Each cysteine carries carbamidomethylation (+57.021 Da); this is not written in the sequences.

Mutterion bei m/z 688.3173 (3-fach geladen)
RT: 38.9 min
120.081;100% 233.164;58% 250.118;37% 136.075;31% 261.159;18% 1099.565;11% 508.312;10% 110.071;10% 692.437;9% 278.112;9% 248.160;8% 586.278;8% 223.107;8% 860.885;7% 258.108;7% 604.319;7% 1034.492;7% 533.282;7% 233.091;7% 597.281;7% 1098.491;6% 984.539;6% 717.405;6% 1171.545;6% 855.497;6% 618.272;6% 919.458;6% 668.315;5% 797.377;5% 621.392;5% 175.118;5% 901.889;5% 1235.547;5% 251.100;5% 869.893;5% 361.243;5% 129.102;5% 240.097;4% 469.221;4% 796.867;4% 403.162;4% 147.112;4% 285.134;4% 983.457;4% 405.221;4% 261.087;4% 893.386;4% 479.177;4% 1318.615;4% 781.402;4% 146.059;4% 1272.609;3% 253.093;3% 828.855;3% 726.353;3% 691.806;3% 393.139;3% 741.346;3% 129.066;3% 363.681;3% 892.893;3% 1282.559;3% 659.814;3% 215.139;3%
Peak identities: {"175.118": "y1 +R", "469.221": "y3 +FM(+15.99)", "597.281": "y4 +Q", "668.315": "y5 +A", "781.402": "y6 +L", "983.457": "y8 +SD", "1098.491": "y9 +D", "1235.547": "y10 +H", "618.272": "y10^2", "691.806": "y11^2 +F", "901.889": "y14^2 +EQY", "261.159": "b2 +FL", "405.221": "y3-CH4SO", "533.282": "y4-CH4SO", "604.319": "y5-CH4SO", "717.405": "y6-CH4SO", "919.458": "y8-CH4SO", "1034.492": "y9-CH4SO", "1171.545": "y10-CH4SO", "586.278": "y10-CH4SO^2", "1318.615": "y11-CH4SO", "659.814": "y11-CH4SO^2", "828.855": "y13-NH3^2", "869.893": "y14-CH4SO^2", "892.893": "y14-H2O^2", "893.386": "y14-NH3^2", "233.164": "a2", "240.097": "internal EQ-H2O", "253.093": "internal HD", "258.108": "internal EQ", "285.134": "internal FH", "110.071": "H immonium", "120.081": "F immonium", "136.075": "Y immonium"}
Possible sequences:
1. FLEQYFHDSDLAQFM(+15.99)R - firm
Theoretical neutral mass: 2061.9255 Da | Matched intensity: 65% | Bond coverage: 10 of 15 | Protein: Tripeptidyl-peptidase 1 (TPP1, O14773) | Residues: 230-245 | Taxon: Homo sapiens | Stretches of unproven order: F1-L2, E3-Y5, S9-D10, F14-M15
Likely interfering peptide: NYDEYAIFLTK, charge 2, m/z 688.84; its peaks: y1 147.112, y2 248.160, b2 278.112, y3 361.243, b3 393.139, y4 508.312, y5 621.392, y7 855.497, y8 984.539, y9 1099.565

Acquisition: Species of origin: Homo sapiens. Conditions of this sample: material: urine; clinical group: healthy; extract: protein fraction (ultrafiltration retentate, digested); fraction: fraction 6; method: LC-MS/MS, Q Exactive. Fragment ions were generated by HCD.